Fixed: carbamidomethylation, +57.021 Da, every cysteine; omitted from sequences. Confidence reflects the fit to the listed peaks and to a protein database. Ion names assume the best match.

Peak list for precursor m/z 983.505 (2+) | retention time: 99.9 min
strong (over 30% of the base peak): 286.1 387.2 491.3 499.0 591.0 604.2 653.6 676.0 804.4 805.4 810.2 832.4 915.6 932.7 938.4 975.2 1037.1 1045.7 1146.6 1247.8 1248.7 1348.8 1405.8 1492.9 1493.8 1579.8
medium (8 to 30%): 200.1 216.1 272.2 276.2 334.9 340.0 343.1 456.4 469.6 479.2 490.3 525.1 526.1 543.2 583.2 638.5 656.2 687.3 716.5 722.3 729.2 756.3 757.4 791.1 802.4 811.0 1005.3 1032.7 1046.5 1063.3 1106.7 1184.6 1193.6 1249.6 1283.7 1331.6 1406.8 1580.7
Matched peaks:
604.2 y5
1405.8 y13
932.7 y8
286.1 b3
804.4 y7
1146.6 y10
1492.9 y14
1348.8 y12
1493.8 y14 isotope
1247.8 y11
491.3 y4
1579.8 y15
1248.7 y11 isotope
387.2 b4
1045.7 y9
456.4 b5-H2O
802.4 b9-H2O
276.2 y2
543.2 b6-H2O
1406.8 y13 isotope
1331.6 y12-NH3
1580.7 y15 isotope
Interpretation: DGLTSSGTTTLQSILSQEK [0.99]
PTMs: none
Elemental formula: C81H140N22O34
Cleavages seen: 13 of 18
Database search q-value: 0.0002
Protein's organism: Danio rerio
Neutral mass: 1964.995 Da

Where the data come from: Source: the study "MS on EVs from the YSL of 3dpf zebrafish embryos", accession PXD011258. Organism(s): Danio rerio. Conditions of this sample: material: extracellular vesicles. Proteolysis: trypsin. Note that the data were acquired on LTQ Orbitrap with HCD fragmentation. Fragment masses are of low resolution, good to about 0.5 m/z.